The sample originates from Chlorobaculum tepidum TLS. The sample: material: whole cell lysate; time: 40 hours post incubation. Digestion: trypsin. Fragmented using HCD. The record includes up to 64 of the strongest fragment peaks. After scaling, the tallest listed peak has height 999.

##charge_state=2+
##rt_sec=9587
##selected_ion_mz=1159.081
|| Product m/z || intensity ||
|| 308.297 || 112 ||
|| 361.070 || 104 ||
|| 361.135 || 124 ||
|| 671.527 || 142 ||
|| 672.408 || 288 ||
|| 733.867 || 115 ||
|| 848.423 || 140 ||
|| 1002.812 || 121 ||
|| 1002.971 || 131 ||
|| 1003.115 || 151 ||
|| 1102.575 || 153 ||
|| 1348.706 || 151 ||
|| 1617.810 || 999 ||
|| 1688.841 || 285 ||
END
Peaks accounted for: y15 at 1617.810; y6 at 672.408; y16 at 1688.841; y10 at 1102.575; y12 at 1348.706
Hits: {"AETLDVAPGDFVSVEDGEIVVR": "low"}
Neutral mass: 2316.147 Da